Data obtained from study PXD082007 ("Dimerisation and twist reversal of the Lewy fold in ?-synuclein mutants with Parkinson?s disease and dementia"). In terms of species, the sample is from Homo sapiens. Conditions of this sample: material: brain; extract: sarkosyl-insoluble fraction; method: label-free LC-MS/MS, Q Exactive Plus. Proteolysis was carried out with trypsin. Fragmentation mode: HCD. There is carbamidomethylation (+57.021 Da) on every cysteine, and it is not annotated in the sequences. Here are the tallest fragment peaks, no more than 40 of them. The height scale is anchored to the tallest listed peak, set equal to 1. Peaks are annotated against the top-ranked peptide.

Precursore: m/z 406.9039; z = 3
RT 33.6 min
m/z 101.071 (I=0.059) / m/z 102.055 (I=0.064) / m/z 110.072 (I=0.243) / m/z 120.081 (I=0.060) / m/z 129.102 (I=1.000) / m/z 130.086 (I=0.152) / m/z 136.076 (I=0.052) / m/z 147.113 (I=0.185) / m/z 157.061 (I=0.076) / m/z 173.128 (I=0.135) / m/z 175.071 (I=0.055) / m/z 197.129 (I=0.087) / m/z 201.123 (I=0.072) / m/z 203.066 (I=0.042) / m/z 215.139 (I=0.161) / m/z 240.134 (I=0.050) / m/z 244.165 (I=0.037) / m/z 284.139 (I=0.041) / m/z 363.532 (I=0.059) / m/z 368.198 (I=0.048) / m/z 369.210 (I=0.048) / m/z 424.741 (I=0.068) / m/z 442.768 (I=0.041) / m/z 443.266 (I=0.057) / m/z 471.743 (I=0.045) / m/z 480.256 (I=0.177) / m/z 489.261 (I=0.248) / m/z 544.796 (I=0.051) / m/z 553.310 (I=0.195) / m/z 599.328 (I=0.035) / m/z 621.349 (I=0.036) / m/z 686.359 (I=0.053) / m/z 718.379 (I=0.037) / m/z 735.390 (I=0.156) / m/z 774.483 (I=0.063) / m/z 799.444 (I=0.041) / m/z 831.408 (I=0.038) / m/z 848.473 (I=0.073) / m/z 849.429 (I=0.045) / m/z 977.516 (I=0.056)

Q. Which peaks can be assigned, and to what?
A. [(102.055, "immonium E"), (120.081, "immonium F"), (129.102, "y(1)-H2O"), (130.086, "y(1)-NH3"), (147.113, "y(1)"), (368.198, "y(6)²⁺"), (369.210, "y(9)³⁺"), (424.741, "y(7)²⁺"), (480.256, "y(8)-H2O²⁺"), (489.261, "y(8)²⁺"), (544.796, "y(9)-NH3²⁺"), (553.310, "y(9)²⁺"), (621.349, "y(5)"), (735.390, "y(6)"), (848.473, "y(7)"), (977.516, "y(8)")]

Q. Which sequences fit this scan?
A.
#1 LKEINFRGNK: very strong